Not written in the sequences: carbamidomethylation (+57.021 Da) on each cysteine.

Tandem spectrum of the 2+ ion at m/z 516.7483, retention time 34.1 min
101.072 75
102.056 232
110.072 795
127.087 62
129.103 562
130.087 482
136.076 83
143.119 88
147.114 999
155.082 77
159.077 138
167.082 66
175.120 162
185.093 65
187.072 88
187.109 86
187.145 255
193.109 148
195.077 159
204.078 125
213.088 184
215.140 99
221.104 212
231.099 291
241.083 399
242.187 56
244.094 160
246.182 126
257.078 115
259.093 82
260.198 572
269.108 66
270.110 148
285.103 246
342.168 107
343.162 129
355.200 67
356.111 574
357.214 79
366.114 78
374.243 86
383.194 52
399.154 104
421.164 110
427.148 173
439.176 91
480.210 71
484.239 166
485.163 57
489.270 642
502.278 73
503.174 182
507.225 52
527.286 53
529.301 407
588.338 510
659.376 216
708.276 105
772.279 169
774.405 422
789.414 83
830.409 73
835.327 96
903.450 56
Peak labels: 147.114 y1 +K, 246.182 y2 +V, 374.243 y3 +Q, 489.270 y4 +D, 588.338 y5 +V, 659.376 y6 +A, 774.405 y7 +D, 903.450 y8 +Q[+0.9840], 259.093 b2 +EQ[+0.9840], 129.103 y1-H2O, 130.087 y1-NH3, 357.214 y3-NH3, 241.083 b2-H2O, 356.111 b3-H2O, 427.148 b4-H2O, 102.056 a1, 231.099 a2, 159.077 internal DA-CO, 187.072 internal DA, 244.094 internal DQ, 343.162 internal VDQ, 101.072 imm(Q)
Proposed peptides:
1. EQ[+0.9840]DAVDQVK - firm, 99%
Modifications: deamidation on Q2
Mass error: +4.8 ppm
Intensity explained: 52%
Cleavages seen: 8 of 8
Taxon: Homo sapiens
Stretches of unproven order: none

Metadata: Biological source: Homo sapiens. Sample conditions: material: saliva; clinical group: healthy; fraction: 4. Peptides were produced with trypsin as the protease. MS2 fragmentation method: HCD.